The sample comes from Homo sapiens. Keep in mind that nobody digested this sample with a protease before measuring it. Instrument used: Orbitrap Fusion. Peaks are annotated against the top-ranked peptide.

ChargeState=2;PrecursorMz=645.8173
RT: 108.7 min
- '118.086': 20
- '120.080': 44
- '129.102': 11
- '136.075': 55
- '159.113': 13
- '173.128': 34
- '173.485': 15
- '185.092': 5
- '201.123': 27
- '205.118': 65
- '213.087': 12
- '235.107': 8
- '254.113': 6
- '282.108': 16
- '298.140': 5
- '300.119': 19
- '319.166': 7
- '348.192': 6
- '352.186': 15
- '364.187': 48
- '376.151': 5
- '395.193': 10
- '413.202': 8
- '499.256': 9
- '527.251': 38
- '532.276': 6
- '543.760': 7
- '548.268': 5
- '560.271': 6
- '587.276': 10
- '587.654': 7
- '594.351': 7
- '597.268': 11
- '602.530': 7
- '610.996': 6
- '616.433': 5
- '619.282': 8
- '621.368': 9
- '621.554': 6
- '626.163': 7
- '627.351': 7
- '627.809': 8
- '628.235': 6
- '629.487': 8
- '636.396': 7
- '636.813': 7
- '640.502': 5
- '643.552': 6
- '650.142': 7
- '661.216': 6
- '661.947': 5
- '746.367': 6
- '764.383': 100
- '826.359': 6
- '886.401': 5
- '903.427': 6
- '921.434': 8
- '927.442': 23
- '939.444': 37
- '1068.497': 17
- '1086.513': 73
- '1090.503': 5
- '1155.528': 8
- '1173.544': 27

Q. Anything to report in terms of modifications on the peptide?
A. No, there is none to report.

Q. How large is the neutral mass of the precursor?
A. Take the m/z, subtract 1.00728, multiply what remains by 2, and you get 1289.620 Da.

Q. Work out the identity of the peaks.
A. 118.086 is y1; 205.118 is y2; 352.186 is y3; 764.383 is y7; 927.442 is y8; 1090.503 is y9; 201.123 is b2; 364.187 is b3; 527.251 is b4; 826.359 is b7; 939.444 is b8; 1086.513 is b9; 1173.544 is b10; 746.367 is y7-H2O; 921.434 is b8-H2O; 1068.497 is b9-H2O; 1155.528 is b10-H2O; 173.128 is a2; 499.256 is a4; 636.813 is prec-H2O++; 185.092 is internal-PD-CO; 213.087 is internal-PD; 235.107 is internal-FS; 282.108 is internal-PDS-H2O; 300.119 is internal-PDS; 348.192 is internal-SLF; 376.151 is internal-YPD; 413.202 is internal-PDSL; 560.271 is internal-PDSLF; 120.080 is imm(F); 136.075 is imm(Y)

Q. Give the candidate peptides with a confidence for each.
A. SLYYPDSLFSV - 99%

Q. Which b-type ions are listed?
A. b2, b3, b4, b7, b8, b9 and b10.

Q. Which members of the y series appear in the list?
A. y1, y2, y3, y7, y8 and y9.

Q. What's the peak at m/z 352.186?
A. At m/z 352.186: y3, corresponding to the last 3 residues (FSV), charge 1+.

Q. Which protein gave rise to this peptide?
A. CREB3 regulatory factor (CREBRF, Q8IUR6), residues 153 to 163.